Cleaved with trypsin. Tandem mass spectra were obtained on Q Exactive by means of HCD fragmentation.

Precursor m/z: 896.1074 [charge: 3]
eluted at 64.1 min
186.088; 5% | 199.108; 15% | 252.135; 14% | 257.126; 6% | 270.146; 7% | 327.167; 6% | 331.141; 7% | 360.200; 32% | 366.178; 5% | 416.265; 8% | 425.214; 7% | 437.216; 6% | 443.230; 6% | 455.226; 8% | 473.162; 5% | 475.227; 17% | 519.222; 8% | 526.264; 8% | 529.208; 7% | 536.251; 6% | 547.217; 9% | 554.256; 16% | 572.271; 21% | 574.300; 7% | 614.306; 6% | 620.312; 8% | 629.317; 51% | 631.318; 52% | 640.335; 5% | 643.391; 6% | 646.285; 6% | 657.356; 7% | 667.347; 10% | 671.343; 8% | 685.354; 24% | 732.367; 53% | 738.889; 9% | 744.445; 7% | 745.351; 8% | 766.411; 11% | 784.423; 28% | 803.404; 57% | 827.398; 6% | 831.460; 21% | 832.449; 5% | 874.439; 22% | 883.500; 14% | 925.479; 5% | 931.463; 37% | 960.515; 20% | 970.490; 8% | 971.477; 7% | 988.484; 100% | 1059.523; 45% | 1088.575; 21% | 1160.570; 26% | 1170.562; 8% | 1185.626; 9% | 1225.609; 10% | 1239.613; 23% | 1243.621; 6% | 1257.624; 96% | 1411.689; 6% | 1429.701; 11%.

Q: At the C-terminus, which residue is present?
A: Arginine, written R.

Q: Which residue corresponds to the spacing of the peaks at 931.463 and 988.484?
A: Here the gap is 57.021, a match for glycine (G) with its residue mass of 57.021.

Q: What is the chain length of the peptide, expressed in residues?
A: The peptide is 29 residues long.

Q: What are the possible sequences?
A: AGGGSLEIVVSESGWPTAGGAATGVDNAR - near certain, 99%

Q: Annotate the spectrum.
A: y11 = 988.48, y14 = 1257.62, y8 = 803.40, y7 = 732.37, y6 = 631.32, y14 2+ = 629.32, y12 = 1059.52, y10 = 931.46, y3 = 360.20, b9 = 784.42, y13 = 1160.57, b8 = 685.35, y14-H2O = 1239.61, y9 = 874.44, b7 = 572.27, y4 = 475.23, b7-H2O = 554.26, int PT = 199.11, b10 = 883.50, int PTA-H2O = 252.14, b9-H2O = 766.41, b15 = 1429.70, b14-H2O = 1225.61, b8-H2O = 667.35, int PTAGGA = 455.23, y14-H2O 2+ = 620.31, b6-H2O = 425.21, y5 = 574.30, int PTA = 270.15, a8 = 657.36, int SGW = 331.14, int PTAG = 327.17, b15-H2O = 1411.69, b14 = 1243.62, int AGGA = 257.13, b6 = 443.23, b3 = 186.09

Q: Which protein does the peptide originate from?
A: Probable glucan endo-1,3-beta-glucosidase BG3 (BG3, F4J270, Arabidopsis thaliana), residues 253 to 281; number of other genes with the same peptide: 2.

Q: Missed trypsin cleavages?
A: It has none.

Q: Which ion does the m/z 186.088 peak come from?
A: At m/z 186.088: b3, corresponding to the first 3 residues (AGG), charge 1+.